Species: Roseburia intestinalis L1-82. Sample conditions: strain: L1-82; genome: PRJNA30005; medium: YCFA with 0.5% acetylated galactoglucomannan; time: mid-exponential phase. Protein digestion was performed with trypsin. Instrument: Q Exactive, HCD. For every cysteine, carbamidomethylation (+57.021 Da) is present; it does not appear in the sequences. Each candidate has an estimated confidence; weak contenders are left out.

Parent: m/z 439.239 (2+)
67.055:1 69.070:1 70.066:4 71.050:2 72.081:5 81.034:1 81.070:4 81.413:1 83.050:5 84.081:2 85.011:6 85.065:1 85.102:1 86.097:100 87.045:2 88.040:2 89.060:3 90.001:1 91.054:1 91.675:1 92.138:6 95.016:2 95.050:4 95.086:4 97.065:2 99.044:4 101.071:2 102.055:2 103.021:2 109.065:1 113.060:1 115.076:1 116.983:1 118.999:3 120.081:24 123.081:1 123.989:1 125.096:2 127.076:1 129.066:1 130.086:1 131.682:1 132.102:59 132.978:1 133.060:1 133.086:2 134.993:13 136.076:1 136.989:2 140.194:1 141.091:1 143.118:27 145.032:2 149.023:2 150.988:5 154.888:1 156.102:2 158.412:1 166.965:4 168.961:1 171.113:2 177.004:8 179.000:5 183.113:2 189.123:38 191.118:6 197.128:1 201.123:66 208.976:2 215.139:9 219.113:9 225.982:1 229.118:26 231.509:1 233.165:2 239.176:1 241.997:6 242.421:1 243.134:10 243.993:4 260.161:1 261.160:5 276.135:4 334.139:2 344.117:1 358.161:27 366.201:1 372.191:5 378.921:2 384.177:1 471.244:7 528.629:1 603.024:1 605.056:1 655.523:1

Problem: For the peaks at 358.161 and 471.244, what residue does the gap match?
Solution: Peak-to-peak difference 113.083; matches leucine or isoleucine (L/I), residue mass 113.084.

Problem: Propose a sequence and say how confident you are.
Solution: DIEIFAGL (98%)

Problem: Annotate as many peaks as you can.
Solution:
  132.102 y1
  189.123 y2
  260.161 y3
  229.118 b2
  358.161 b3
  471.244 b4
  171.113 y2-H2O
  88.040 a1
  201.123 a2
  101.071 int(AG-CO)
  129.066 int(AG)
  191.118 int(FA-CO)
  215.139 int(IE-CO)
  219.113 int(FA)
  233.165 int(IF-CO)
  243.134 int(IE)
  261.160 int(IF)
  276.135 int(FAG)
  86.097 imm. L/I
  102.055 imm. E
  120.081 imm. F

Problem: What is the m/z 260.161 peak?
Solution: Ion y3 is the peak at m/z 260.161: the last 3 residues (AGL), charge 1+.

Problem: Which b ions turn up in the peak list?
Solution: b2, b3 and b4.

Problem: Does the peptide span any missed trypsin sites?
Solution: Zero.